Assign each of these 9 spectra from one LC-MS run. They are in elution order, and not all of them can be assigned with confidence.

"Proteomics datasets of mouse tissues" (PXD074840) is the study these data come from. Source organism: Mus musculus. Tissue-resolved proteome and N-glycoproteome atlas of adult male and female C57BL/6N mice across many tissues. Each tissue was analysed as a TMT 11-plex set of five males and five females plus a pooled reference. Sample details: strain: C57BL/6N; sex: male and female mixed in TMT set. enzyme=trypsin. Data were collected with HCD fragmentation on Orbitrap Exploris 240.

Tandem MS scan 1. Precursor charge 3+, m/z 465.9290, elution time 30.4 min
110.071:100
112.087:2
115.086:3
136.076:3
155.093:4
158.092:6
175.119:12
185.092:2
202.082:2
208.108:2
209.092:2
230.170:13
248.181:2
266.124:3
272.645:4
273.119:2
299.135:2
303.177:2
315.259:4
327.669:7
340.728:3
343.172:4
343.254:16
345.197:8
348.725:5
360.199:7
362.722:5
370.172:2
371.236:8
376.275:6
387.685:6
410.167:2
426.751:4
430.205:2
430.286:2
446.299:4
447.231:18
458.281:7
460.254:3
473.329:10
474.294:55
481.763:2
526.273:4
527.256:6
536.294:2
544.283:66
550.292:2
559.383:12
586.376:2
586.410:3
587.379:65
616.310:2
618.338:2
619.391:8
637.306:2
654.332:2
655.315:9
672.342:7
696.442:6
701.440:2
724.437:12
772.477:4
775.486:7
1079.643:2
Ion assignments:
- 175.119: y1+
- 303.177: y3+
- 360.199: y4+
- 447.231: y5+
- 544.283: y6+
- 272.645: y6++
- 672.342: y7+
- 343.254: b1+
- 474.294: b2+
- 587.379: b3+
- 724.437: b4+
- 362.722: b4++
- 426.751: b5++
- 158.092: y1-NH3+
- 343.172: y4-NH3+
- 430.205: y5-NH3+
- 526.273: y6-H2O+
- 527.256: y6-NH3+
- 654.332: y7-H2O+
- 655.315: y7-NH3+
- 327.669: y7-H2O++
- 315.259: a1+
- 446.299: a2+
- 559.383: a3+
- 696.442: a4+
- 460.254: parent-NH3+++
- 185.092: PS internal
- 202.082: SGG internal
- 266.124: HQ internal
- 273.119: SGGA internal
- 299.135: PSGG internal
- 370.172: QPSG internal
- 110.071: imm(H)
- 112.087: imm(R-NH3)
- 230.170: cleaved tag
Assignment: (+229.16)-IMIHQPSGGAR (prob. 99%)

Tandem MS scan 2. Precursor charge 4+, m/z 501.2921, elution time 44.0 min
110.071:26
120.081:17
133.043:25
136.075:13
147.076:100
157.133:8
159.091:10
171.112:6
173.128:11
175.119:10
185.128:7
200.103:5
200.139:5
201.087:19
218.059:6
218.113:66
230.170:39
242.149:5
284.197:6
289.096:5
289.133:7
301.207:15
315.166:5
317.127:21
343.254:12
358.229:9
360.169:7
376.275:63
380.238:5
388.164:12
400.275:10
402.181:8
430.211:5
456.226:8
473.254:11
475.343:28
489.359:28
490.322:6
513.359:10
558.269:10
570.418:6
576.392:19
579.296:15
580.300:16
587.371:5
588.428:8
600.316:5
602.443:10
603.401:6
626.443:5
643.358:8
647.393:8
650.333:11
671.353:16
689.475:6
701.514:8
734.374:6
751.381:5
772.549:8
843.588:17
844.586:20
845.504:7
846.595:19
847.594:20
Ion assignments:
- 175.119: y1+
- 301.207: b1+
- 358.229: b2+
- 110.071: imm(H)
- 120.081: imm(F)
- 230.170: cleaved tag
Assignment: (+229.16)-AGIATHFVDSEK(+229.16)LR (prob. 60%) / anything else (prob. 40%)
Another precursor seems to contribute: (+229.16)-AYDATC(+57.02)LVK(+229.16) (3+), giving y1+ 376.275, y2+ 475.343, b3+ 579.296, y3+ 588.428, b4+ 650.333, b5+ 751.381

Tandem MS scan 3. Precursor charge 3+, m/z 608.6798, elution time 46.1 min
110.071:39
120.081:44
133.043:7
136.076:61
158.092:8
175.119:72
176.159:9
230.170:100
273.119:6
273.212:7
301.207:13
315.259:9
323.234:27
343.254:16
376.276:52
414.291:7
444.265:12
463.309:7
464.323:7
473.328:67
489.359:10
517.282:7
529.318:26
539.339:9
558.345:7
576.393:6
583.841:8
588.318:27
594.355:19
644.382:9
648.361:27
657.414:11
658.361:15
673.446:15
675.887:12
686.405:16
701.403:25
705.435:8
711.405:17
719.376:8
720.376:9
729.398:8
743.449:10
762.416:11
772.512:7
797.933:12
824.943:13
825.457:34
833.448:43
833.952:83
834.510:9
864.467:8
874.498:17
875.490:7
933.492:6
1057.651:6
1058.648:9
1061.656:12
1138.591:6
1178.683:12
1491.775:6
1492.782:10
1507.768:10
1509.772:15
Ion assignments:
- 175.119: y1+
- 583.841: y8++
- 648.361: y9++
- 762.416: y11++
- 301.207: b1+
- 414.291: b2+
- 529.318: b3+
- 658.361: b4+
- 729.398: b5+
- 594.355: b7++
- 675.887: b8++
- 711.405: b9++
- 825.457: b11++
- 158.092: y1-NH3+
- 273.119: y2-NH3+
- 273.212: a1+
- 701.403: a5+
- 136.076: imm(Y)
- 230.170: cleaved tag
Assignment: (+229.16)-ALDEATK(+229.16)YALDR (prob. 99%)

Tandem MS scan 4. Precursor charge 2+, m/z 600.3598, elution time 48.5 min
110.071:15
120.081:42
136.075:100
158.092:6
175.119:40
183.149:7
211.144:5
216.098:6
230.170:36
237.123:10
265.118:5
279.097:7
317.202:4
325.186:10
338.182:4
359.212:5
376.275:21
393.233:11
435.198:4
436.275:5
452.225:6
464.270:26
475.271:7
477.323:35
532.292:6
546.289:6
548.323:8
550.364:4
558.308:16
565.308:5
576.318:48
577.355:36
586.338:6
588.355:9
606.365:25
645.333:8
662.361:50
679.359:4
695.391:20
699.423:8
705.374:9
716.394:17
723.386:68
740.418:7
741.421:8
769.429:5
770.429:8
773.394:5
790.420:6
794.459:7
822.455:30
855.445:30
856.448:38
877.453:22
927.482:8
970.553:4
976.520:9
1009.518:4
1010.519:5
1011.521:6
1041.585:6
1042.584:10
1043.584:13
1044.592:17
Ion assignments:
- 175.119: y1+
- 393.233: y7++
- 546.289: b4+
- 716.394: b6+
- 158.092: y1-NH3+
- 230.170: cleaved tag
Assignment: (+229.16)-GGAMLGPLVR (prob. 90%)
Another precursor seems to contribute: (+229.16)-YALYDATYETK(+229.16) (3+), giving y1+ 376.275, b2+ 464.270, y2+ 477.323, b3+ 577.355, y3+ 606.365, b4+ 740.418, y4+ 769.429, b5+ 855.445

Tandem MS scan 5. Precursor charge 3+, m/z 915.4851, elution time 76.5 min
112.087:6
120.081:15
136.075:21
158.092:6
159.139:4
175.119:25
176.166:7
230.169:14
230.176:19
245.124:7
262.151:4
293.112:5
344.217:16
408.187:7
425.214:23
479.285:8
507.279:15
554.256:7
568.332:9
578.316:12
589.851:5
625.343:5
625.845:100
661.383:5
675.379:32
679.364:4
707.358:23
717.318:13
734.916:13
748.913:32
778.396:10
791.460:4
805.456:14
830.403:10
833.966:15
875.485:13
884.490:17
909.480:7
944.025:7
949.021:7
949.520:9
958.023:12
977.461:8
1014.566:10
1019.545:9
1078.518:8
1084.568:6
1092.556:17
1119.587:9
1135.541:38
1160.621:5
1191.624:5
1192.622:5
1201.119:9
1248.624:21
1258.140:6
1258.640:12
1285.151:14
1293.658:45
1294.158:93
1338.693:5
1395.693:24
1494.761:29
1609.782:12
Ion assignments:
- 175.119: y1+
- 262.151: y2+
- 425.214: y3+
- 554.256: y4+
- 717.318: y5+
- 830.403: y6+
- 977.461: y7+
- 1078.518: y8+
- 1135.541: y9+
- 1248.624: y10+
- 1395.693: y11+
- 1494.761: y12+
- 1609.782: y13+
- 1019.545: y15++
- 1119.587: y17++
- 1201.119: y18++
- 344.217: b1+
- 507.279: b2+
- 578.316: b3+
- 707.358: b4+
- 778.396: b5+
- 568.332: b6++
- 625.845: b7++
- 675.379: b8++
- 748.913: b9++
- 805.456: b10++
- 833.966: b11++
- 884.490: b12++
- 958.023: b13++
- 1014.566: b14++
- 1160.621: b16++
- 158.092: y1-NH3+
- 245.124: y2-NH3+
- 408.187: y3-NH3+
- 1192.622: y18-NH3++
- 875.485: b12-H2O++
- 949.021: b13-H2O++
- 949.520: b13-NH3++
- 479.285: a2+
- 679.364: a4+
- 909.480: parent-H2O+++
- 293.112: YE internal
- 112.087: imm(R-NH3)
- 120.081: imm(F)
- 136.075: imm(Y)
- 230.169: cleaved tag
Assignment: (+229.16)-NYAEAK(+229.16)DVFLGTFLYEYSR (prob. 99%)

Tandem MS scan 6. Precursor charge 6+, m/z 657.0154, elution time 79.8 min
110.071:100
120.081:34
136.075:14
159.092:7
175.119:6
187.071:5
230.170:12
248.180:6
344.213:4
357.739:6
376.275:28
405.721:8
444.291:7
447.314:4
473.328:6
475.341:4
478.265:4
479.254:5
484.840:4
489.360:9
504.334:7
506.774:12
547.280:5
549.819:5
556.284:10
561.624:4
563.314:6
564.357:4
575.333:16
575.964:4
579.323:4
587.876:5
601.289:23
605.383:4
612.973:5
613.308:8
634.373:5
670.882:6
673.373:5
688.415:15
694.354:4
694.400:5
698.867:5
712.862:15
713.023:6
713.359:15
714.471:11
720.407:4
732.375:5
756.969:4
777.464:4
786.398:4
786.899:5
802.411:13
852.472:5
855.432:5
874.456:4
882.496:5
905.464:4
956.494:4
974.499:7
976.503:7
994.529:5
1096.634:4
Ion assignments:
- 175.119: y1+
- 444.291: y4+
- 575.333: y5+
- 688.415: y6+
- 882.496: y8+
- 1096.634: y10+
- 994.529: y19++
- 344.213: b1+
- 802.411: b5+
- 974.499: b7+
- 556.284: b8++
- 712.862: b11++
- 786.398: b12++
- 612.973: b14+++
- 855.432: b6-H2O+
- 956.494: b7-H2O+
- 547.280: b8-H2O++
- 187.071: DA internal
- 110.071: imm(H)
- 120.081: imm(F)
- 230.170: cleaved tag
- 613.308: b14+++ 13C
- 713.359: b11++ 13C
- 786.899: b12++ 13C
Assignment: (+229.16)-NETLDATHLAEFHQIEGVIADHGLTLGHLMGVLR (prob. 90%)

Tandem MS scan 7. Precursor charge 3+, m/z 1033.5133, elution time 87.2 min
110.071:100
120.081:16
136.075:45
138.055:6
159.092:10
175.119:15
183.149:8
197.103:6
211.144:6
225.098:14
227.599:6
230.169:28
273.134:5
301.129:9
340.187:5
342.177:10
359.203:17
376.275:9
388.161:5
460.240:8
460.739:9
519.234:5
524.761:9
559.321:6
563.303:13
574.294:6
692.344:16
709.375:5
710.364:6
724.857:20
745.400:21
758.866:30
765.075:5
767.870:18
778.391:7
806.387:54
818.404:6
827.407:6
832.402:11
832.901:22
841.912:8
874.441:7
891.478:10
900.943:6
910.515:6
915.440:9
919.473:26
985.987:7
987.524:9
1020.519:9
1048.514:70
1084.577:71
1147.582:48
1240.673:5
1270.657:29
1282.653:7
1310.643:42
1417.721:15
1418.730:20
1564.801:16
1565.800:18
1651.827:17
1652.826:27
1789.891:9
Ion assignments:
- 175.119: y1+
- 359.203: y3+
- 559.321: y5+
- 745.400: y6+
- 874.441: y7+
- 987.524: y8+
- 1084.577: y9+
- 1270.657: y10+
- 1417.721: y11+
- 1564.801: y12+
- 1651.827: y13+
- 563.303: b3+
- 692.344: b4+
- 806.387: b5+
- 919.473: b6+
- 1048.514: b7+
- 1147.582: b8+
- 1310.643: b9+
- 767.870: b11++
- 342.177: y3-NH3+
- 758.866: b11-H2O++
- 832.402: b12-H2O++
- 778.391: a5+
- 891.478: a6+
- 1020.519: a7+
- 1282.653: a9+
- 183.149: PL-CO internal
- 197.103: HS-CO internal
- 211.144: PL internal
- 225.098: HS internal
- 273.134: YH-CO internal
- 301.129: YH internal
- 340.187: PLE internal
- 388.161: YHS internal
- 519.234: HSFF internal
- 110.071: imm(H)
- 120.081: imm(F)
- 136.075: imm(Y)
- 159.092: imm(W)
- 230.169: cleaved tag
- 1418.730: y11+ 13C
- 1565.800: y12+ 13C
- 1652.826: y13+ 13C
Assignment: (+229.16)-FGEENIEVYHSFFWPLEWTVPSR (prob. 99%)

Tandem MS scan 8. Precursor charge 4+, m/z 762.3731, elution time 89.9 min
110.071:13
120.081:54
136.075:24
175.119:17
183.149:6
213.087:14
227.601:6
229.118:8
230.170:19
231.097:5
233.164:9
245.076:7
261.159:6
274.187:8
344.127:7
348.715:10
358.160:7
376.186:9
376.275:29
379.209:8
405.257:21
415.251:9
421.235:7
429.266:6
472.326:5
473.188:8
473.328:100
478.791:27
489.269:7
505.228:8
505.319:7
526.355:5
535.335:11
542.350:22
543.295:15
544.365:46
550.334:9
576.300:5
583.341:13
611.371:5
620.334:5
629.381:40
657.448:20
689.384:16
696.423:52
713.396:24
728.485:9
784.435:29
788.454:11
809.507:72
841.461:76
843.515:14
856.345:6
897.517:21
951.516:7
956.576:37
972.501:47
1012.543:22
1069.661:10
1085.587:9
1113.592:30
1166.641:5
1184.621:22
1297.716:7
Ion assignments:
- 175.119: y1+
- 379.209: y3+
- 856.345: y7+
- 489.269: b3+
- 576.300: b4+
- 689.384: b5+
- 788.454: b6+
- 951.516: b7+
- 120.081: imm(F)
- 136.075: imm(Y)
- 230.170: cleaved tag
Assignment: (+229.16)-AMGSIVYVTEIDPIC(+57.02)ALQAC(+57.02)MDGFR (prob. 90%)

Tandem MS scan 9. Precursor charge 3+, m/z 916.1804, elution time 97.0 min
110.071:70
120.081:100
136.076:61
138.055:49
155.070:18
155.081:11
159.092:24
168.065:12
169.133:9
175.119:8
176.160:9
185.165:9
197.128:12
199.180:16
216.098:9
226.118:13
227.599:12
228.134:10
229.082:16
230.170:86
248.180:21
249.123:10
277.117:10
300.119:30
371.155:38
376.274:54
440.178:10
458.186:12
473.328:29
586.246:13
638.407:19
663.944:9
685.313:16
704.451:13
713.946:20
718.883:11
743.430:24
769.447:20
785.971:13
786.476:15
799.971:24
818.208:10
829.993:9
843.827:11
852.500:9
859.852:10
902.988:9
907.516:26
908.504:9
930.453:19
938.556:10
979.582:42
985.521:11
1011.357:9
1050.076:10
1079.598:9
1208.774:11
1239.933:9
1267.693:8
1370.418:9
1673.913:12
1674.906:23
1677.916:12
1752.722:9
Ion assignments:
- 376.274: y1+
- 638.407: y3+
- 769.447: y4+
- 979.582: y6+
- 229.082: b2+
- 300.119: b3+
- 371.155: b4+
- 458.186: b5+
- 586.246: b6+
- 685.313: b7+
- 440.178: b5-H2O+
- 136.076: imm(Y)
- 230.170: cleaved tag
Assignment: (+42.01)-ADAASQVLLGSGLTILSQPLMYVK(+229.16) (prob. 90%)